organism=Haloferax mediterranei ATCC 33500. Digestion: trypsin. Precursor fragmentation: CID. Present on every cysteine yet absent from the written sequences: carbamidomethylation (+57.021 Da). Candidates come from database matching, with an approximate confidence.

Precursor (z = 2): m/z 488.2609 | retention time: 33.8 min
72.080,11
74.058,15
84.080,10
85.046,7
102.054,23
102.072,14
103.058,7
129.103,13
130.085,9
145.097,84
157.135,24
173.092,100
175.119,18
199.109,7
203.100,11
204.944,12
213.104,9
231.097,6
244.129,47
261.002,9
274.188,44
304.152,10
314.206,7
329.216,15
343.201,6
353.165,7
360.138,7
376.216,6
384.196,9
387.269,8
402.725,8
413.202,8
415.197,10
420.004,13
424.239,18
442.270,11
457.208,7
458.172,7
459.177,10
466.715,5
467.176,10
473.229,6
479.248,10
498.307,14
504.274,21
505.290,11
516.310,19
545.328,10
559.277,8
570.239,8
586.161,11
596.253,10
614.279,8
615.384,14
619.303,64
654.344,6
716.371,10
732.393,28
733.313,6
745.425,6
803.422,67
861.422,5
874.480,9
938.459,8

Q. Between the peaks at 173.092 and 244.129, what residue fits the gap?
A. A residue mass of 71.037, that of alanine (A), matches the observed gap of 71.037.

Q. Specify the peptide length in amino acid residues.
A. It has 9 residues.

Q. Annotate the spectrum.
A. 173.09 = b2+ | 145.10 = a2+ | 803.42 = y7+ | 619.30 = y5+ | 244.13 = b3+ | 732.39 = y6+ | 102.05 = immonium E | 504.27 = y4+ | 175.12 = y1+ | 74.06 = immonium T | 479.25 = precursor-H2O++ | 559.28 = b6+ | 654.34 = b7-H2O+

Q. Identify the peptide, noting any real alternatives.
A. TAAIDSLER
Conf.: high, 99%

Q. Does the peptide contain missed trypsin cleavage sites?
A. Count: 0.

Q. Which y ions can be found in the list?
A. y1, y4, y5, y6 and y7.